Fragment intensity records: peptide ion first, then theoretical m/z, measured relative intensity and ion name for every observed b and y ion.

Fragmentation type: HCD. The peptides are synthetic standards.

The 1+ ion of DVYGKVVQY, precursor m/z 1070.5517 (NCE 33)
215.103 (I=22) [b2]; 310.140 (I=4) [y2]; 378.166 (I=25) [b3]; 409.208 (I=2) [y3]; 435.187 (I=29) [b4]; 563.282 (I=27) [b5]; 636.372 (I=5) [y5]; 662.351 (I=100) [b6]
693.393 (I=7) [y6]; 761.419 (I=27) [b7]; 856.456 (I=3) [y7]; 889.478 (I=5) [b8]

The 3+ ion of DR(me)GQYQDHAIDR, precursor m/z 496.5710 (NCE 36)
175.119 (I=64) [y1]; 236.119 (I=3) [b4++]; 286.151 (I=4) [b2]; 290.146 (I=10) [y2]; 306.167 (I=26) [y5++]; 343.172 (I=3) [b3]; 363.680 (I=3) [y6++]; 403.230 (I=40) [y3]
471.231 (I=50) [b4]; 474.267 (I=100) [y4]; 507.723 (I=22) [b8++]; 509.241 (I=3) [y8++]; 543.242 (I=11) [b9++]; 601.781 (I=3) [y10++]; 611.326 (I=44) [y5]; 634.294 (I=27) [b5]
657.297 (I=3) [b11++]; 726.353 (I=29) [y6]; 762.353 (I=22) [b6]; 854.411 (I=3) [y7]; 877.380 (I=74) [b7]

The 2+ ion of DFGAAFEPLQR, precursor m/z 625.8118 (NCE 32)
175.119 (I=13) [y1]; 263.103 (I=46) [b2]; 303.178 (I=4) [y2]; 320.124 (I=89) [b3]; 391.161 (I=26) [b4]; 395.216 (I=1) [y6++]; 416.262 (I=2) [y3]; 462.198 (I=13) [b5]
513.314 (I=100) [y4]; 609.267 (I=2) [b6]; 642.357 (I=45) [y5]; 789.425 (I=90) [y6]; 860.462 (I=88) [y7]; 931.500 (I=17) [y8]; 988.521 (I=58) [y9]

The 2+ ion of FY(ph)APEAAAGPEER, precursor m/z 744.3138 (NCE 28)
175.119 (I=3) [y1]; 304.162 (I=4) [y2]; 391.105 (I=68) [b2]; 462.142 (I=70) [b3]; 513.746 (I=19) [y10++]; 530.257 (I=8) [y4]; 549.265 (I=16) [y11++]; 587.278 (I=27) [y5]
658.315 (I=28) [y6]; 688.238 (I=8) [b5]; 729.353 (I=27) [y7]; 759.275 (I=7) [b6]; 800.390 (I=28) [y8]; 830.312 (I=7) [b7]; 901.349 (I=4) [b8]; 929.432 (I=9) [y9]
958.371 (I=1) [b9]; 1026.485 (I=100) [y10]; 1097.522 (I=36) [y11]; 1340.552 (I=3) [y12]

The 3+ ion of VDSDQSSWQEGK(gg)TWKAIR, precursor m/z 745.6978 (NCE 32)
175.119 (I=70) [y1]; 215.103 (I=76) [b2]; 288.203 (I=20) [y2]; 359.240 (I=56) [y3]; 417.162 (I=12) [b4]; 487.335 (I=36) [y4]; 537.314 (I=21) [y8++]; 601.836 (I=21) [y9++]
665.865 (I=24) [y10++]; 673.414 (I=39) [y5]; 758.905 (I=50) [y11++]; 774.462 (I=59) [y6]; 802.421 (I=68) [y12++]; 845.937 (I=100) [y13++]; 909.966 (I=25) [y14++]; 967.479 (I=23) [y15++]
1010.995 (I=47) [y16++]; 1068.509 (I=51) [y17++]; 1073.621 (I=88) [y8]; 1202.664 (I=76) [y9]; 1330.723 (I=55) [y10]; 1603.834 (I=15) [y12]

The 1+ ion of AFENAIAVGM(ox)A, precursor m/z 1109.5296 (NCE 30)
219.113 (I=15) [b2]; 237.090 (I=14) [y2]; 294.112 (I=38) [y3]; 348.155 (I=11) [b3]; 393.180 (I=23) [y4]; 462.198 (I=35) [b4]; 464.217 (I=34) [y5]; 533.235 (I=100) [b5]
577.301 (I=11) [y6]; 646.320 (I=36) [b6]; 717.357 (I=21) [b7]